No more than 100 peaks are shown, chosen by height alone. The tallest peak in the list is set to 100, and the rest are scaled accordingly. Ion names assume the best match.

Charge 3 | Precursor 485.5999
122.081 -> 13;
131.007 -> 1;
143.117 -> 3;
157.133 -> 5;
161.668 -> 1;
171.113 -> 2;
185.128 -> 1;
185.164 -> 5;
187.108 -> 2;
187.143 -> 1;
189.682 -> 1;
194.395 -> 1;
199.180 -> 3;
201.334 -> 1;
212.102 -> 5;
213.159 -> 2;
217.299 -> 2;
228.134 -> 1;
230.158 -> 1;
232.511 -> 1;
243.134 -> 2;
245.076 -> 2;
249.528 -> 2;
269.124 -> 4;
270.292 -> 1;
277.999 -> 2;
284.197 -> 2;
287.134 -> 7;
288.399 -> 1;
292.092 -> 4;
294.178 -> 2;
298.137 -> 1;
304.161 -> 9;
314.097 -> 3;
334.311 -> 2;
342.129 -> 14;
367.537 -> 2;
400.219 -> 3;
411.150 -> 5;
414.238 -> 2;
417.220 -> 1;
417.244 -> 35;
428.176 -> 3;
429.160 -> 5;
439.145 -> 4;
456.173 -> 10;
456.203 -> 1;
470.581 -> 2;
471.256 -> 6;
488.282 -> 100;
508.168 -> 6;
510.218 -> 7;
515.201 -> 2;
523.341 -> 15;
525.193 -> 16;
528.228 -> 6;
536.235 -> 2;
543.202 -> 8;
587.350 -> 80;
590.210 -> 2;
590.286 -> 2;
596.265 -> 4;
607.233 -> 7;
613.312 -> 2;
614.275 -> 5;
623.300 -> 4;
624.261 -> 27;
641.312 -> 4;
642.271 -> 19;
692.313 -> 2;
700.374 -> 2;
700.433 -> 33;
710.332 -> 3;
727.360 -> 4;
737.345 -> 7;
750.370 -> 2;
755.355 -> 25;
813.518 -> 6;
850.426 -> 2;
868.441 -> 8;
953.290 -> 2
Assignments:
- y2, 304.161
- y3, 417.244
- y4, 488.282
- y5, 587.350
- y5 2+, 294.178
- y6, 700.433
- y7, 813.518
- b2, 212.102
- b4, 456.173
- b5, 543.202
- b6, 642.271
- b7, 755.355
- b8, 868.441
- y2-NH3, 287.134
- y3-NH3, 400.219
- y4-NH3, 471.256
- b4-NH3, 439.145
- b5-H2O, 525.193
- b6-H2O, 624.261
- b7-H2O, 737.345
- b8-H2O, 850.426
- a4, 428.176
- a6, 614.275
- a7, 727.360
- internal VA-CO, 143.117
- internal AI-CO, 157.133
- internal VA, 171.113
- internal AI, 185.128
- internal VL-CO, 185.164
- internal SV, 187.108
- internal VL, 213.159
- internal IE, 243.134
- internal DE, 245.076
- internal LVA, 284.197
- internal PDE, 342.129
- internal PDES, 429.160
- internal PDESV, 528.228
- internal PDESVL, 641.312
Top candidate: NPDESVLLVAIER
Confidence: firm
Calculated mass: 1453.7777 Da
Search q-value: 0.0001
Protein: 2-oxoglutarate dehydrogenase E1 component (odhA, P0C601)
Species: Staphylococcus aureus

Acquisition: The sample under study is from Staphylococcus aureus. Insoluble protein fraction digested with trypsin by microwave-assisted digestion (60°C, 30 min), dried, dissolved in 0.1% formic acid; nanoAcquity UPLC coupled to Q Exactive, HCD fragmentation. Sample conditions: extract: insoluble protein fraction, trypsin digest. Proteins were cut into peptides with trypsin. Spectrometer: Q Exactive.